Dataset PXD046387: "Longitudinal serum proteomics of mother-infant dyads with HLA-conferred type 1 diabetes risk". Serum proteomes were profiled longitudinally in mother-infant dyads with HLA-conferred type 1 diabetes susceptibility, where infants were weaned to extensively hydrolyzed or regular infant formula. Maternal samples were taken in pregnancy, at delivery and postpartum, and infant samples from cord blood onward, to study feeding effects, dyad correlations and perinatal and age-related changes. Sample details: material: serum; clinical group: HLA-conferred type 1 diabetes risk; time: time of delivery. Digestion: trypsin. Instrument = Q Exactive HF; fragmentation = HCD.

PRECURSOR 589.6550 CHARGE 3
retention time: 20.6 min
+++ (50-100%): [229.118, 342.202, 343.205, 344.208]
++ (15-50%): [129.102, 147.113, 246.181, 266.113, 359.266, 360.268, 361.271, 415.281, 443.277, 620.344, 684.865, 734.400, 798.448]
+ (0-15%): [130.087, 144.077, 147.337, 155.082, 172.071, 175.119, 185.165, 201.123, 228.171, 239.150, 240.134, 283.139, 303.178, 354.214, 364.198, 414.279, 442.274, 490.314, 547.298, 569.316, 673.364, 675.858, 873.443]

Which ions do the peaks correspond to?
620.344 = y_11^2, 734.400 = y_13^2, 684.865 = y_12^2, 798.448 = y_14^2, 303.178 = y_3, 175.119 = y_1, 172.071 = b_1, 675.858 = y_12-H2O^2, 873.443 = y_8, 283.139 = b_2-NH3, 673.364 = y_6, 144.077 = a_1

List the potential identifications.
(carb)-QKVEPLRAELQEGAR - 85%